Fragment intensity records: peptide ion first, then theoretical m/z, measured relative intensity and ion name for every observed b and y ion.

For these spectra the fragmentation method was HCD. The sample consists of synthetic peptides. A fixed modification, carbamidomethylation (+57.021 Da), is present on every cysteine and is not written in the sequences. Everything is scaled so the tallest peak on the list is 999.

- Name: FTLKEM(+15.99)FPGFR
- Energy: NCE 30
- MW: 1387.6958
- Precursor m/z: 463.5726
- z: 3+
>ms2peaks
476.262|999 <y4>; 514.255|449 <y8(2+)>; 570.797|345 <y9(2+)>; 899.408|326 <y7>; 621.321|309 <y10(2+)>; 379.209|222 <y3>; 238.634|197 <y4(2+)>; 623.330|160 <y5>; 249.123|151 <b2>; 766.380|112 <b6>;
175.119|109 <y1>; 770.365|96 <y6>; 1027.503|91 <y8>; 619.345|59 <b5>; 383.694|35 <b6(2+)>; 322.187|27 <y2>; 913.449|15 <b7>; 490.302|8 <b4>

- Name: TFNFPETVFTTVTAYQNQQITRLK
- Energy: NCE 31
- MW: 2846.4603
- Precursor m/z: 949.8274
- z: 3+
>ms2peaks
363.166|999 <b3>; 249.123|895 <b2>; 1169.624|873 <y20(2+)>; 1463.797|288 <y12>; 956.518|285 <y16(2+)>; 510.235|263 <b4>; 1291.712|227 <y10>; 1056.576|189 <y18(2+)>; 1362.749|153 <y11>; 1128.648|145 <y9>;
1000.590|144 <y8>; 1562.865|141 <y13>; 882.984|129 <y15(2+)>; 1243.158|112 <y21(2+)>; 732.402|96 <y12(2+)>; 1121.097|93 <y19(2+)>; 1006.052|89 <y17(2+)>; 517.346|85 <y4>; 832.460|82 <y14(2+)>; 630.430|63 <y5>;
260.197|60 <y2>; 147.113|42 <y1>

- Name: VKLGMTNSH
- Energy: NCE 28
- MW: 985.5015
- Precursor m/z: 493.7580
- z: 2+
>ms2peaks
759.345|999 <y7>; 646.261|481 <y6>; 444.224|421 <y8(2+)>; 228.171|302 <b2>; 156.077|267 <y1>; 341.255|121 <b3>; 243.109|119 <y2>; 357.152|106 <y3>; 589.240|82 <y5>; 887.440|46 <y8>;
831.439|27 <b8>; 380.176|12 <y7(2+)>

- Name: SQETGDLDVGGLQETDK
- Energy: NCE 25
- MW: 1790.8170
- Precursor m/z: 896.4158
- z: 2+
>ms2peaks
847.416|999 <y8>; 1061.511|593 <y10>; 216.098|575 <b2>; 1447.691|436 <y14>; 1346.643|406 <y13>; 946.484|390 <y9>; 345.140|338 <b3>; 1174.595|255 <y11>; 1576.734|246 <y15>; 790.394|207 <y7>;
620.289|169 <y5>; 945.416|168 <b9>; 492.230|165 <y4>; 618.237|157 <b6>; 1289.622|157 <y12>; 446.188|154 <b4>; 788.870|151 <y15(2+)>; 363.187|150 <y3>; 846.348|150 <b8>; 731.321|138 <b7>;
733.373|68 <y6>; 262.140|67 <y2>; 503.210|56 <b5>; 147.113|43 <y1>; 1172.543|39 <b12>; 724.349|39 <y14(2+)>; 1429.644|38 <b14>; 1002.437|34 <b10>; 852.900|31 <y16(2+)>; 1300.602|28 <b13>;
1530.692|20 <b15>; 1059.459|19 <b11>; 1645.719|17 <b16>; 673.825|10 <y13(2+)>

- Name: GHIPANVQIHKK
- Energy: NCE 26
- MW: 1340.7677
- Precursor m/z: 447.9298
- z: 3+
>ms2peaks
517.809|999 <y9(2+)>; 195.088|612 <b2>; 308.172|409 <b3>; 574.351|389 <y10(2+)>; 590.305|208 <b6>; 525.351|141 <y4>; 147.113|111 <y1>; 653.409|99 <y5>; 412.267|76 <y3>; 275.208|67 <y2>;
476.262|65 <b5>; 376.742|63 <y6(2+)>; 689.373|52 <b7>; 295.656|49 <b6(2+)>; 345.190|48 <b7(2+)>; 937.558|39 <y8>; 752.478|32 <y6>; 405.224|29 <b4>

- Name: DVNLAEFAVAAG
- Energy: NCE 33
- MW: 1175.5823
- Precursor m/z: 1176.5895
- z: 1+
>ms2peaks
329.146|999 <b3>; 442.230|663 <b4>; 860.415|630 <b8>; 513.267|610 <b5>; 642.309|548 <b6>; 789.378|414 <b7>; 215.103|136 <b2>; 959.483|133 <b9>; 1030.520|56 <b10>; 317.182|21 <y4>;
218.114|15 <y3>; 147.076|10 <y2>

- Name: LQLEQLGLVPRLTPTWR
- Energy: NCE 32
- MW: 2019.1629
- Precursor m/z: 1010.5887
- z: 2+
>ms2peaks
768.954|999 <y13(2+)>; 175.119|772 <y1>; 242.150|545 <b2>; 559.299|331 <y4>; 1026.584|223 <y8>; 484.277|211 <b4>; 895.525|178 <b8>; 773.430|176 <y6>; 1461.879|175 <b13>; 648.383|169 <y11(2+)>;
890.017|157 <y15(2+)>; 612.335|154 <b5>; 355.234|147 <b3>; 954.047|145 <y16(2+)>; 660.346|134 <y5>; 361.198|78 <y2>; 704.925|78 <y12(2+)>; 833.475|78 <y14(2+)>; 1846.058|75 <b16>; 725.419|66 <b6>;
994.593|66 <b9>; 782.441|58 <b7>; 619.872|52 <y10(2+)>; 513.796|44 <y8(2+)>

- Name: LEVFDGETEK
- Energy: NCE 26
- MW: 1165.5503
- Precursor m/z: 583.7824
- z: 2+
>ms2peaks
243.134|999 <b2>; 924.431|590 <y8>; 825.362|440 <y7>; 678.294|203 <y6>; 342.202|157 <b3>; 563.267|133 <y5>; 1053.474|98 <y9>; 462.719|65 <y8(2+)>; 377.203|42 <y3>; 147.113|27 <y1>;
413.185|22 <y7(2+)>; 506.246|15 <y4>; 489.271|12 <b4>; 604.298|11 <b5>; 276.155|10 <y2>; 527.240|8 <y9(2+)>

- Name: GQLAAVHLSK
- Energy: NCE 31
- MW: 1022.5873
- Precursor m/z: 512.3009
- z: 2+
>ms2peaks
186.087|999 <b2>; 725.430|557 <y7>; 838.515|466 <y8>; 654.393|304 <y6>; 299.171|273 <b3>; 484.288|205 <y4>; 147.113|193 <y1>; 234.145|162 <y2>; 419.761|116 <y8(2+)>; 583.356|107 <y5>;
347.229|76 <y3>; 370.208|43 <b4>; 363.219|29 <y7(2+)>; 677.373|28 <b7>; 441.246|27 <b5>

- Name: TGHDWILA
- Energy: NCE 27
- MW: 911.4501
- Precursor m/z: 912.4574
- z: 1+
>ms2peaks
710.326|999 <b6>; 597.242|727 <b5>; 823.410|544 <b7>; 411.162|381 <b4>; 296.135|148 <b3>; 754.388|77 <y6>

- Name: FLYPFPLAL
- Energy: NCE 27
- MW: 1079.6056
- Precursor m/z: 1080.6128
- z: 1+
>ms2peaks
657.397|999 <y6>; 413.276|923 <y4>; 820.460|300 <y7>; 949.518|229 <b8>; 668.344|138 <b5>; 424.223|113 <b3>; 878.481|105 <b7>; 521.276|93 <b4>; 261.160|81 <b2>; 765.397|46 <b6>;
560.344|39 <y5>

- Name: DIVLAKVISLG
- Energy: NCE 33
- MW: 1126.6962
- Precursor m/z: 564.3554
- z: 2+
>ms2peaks
229.118|999 <b2>; 328.187|556 <b3>; 687.440|423 <y7>; 800.524|384 <y8>; 189.123|230 <y2>; 899.592|225 <y9>; 739.471|157 <b7>; 441.271|116 <b4>; 616.403|114 <y6>; 512.308|106 <b5>;
939.587|102 <b9>; 852.555|102 <b8>; 276.155|79 <y3>; 640.403|36 <b6>; 389.239|30 <y4>